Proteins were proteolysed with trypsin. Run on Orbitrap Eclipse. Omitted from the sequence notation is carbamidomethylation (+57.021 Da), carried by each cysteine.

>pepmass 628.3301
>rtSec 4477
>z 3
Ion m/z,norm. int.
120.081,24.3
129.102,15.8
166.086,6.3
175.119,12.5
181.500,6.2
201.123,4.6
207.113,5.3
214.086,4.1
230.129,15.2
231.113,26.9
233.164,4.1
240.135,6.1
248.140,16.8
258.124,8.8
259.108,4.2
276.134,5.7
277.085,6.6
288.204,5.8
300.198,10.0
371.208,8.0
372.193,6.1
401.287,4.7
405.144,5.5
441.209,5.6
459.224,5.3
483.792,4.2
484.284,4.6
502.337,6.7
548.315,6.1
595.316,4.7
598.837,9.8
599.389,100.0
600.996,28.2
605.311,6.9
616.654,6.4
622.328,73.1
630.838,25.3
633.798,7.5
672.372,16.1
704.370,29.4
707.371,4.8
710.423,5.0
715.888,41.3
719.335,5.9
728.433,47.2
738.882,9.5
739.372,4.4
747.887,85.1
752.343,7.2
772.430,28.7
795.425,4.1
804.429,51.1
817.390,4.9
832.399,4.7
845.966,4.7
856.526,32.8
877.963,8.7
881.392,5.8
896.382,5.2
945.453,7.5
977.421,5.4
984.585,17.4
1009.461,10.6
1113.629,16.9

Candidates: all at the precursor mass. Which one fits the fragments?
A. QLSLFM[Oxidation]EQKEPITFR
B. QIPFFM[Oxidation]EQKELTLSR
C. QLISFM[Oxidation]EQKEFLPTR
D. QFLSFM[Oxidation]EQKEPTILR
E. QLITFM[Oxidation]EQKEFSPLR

Chosen: D (QFLSFM[Oxidation]EQKEPTILR). Matched b and y ions: 2 for A, 2 for B, 2 for C, 16 for D and 3 for E.

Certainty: 99%
Ion assignments:
- immonium F, 120.081
- y1, 175.119
- internal-LS, 201.123
- a2, 248.140
- b2-H2O, 258.124
- b2-NH3, 259.108
- b2, 276.134
- internal-M[Oxidation]E, 277.085
- y2, 288.204
- y5²⁺, 300.198
- b3-H2O, 371.208
- b3-NH3, 372.193
- y3, 401.287
- internal-M[Oxidation]EQ, 405.144
- b4-NH3, 459.224
- y8-H2O²⁺, 483.792
- y8-NH3²⁺, 484.284
- y4, 502.337
- y9-H2O²⁺, 548.315
- y10-CH4SO²⁺, 598.837
- y5, 599.389
- b5-H2O, 605.311
- p-H2O³⁺, 622.328
- y10²⁺, 630.838
- b10-H2O²⁺, 633.798
- y11-CH4SO²⁺, 672.372
- y11²⁺, 704.370
- y6-H2O, 710.423
- y12-CH4SO²⁺, 715.888
- y6, 728.433
- y12-H2O²⁺, 738.882
- y12-NH3²⁺, 739.372
- y12²⁺, 747.887
- b6-H2O, 752.343
- y13-CH4SO²⁺, 772.430
- y13-H2O²⁺, 795.425
- y13²⁺, 804.429
- y14-CH4SO²⁺, 845.966
- y7, 856.526
- y14²⁺, 877.963
- b7-H2O, 881.392
- y8, 984.585
- y9, 1113.629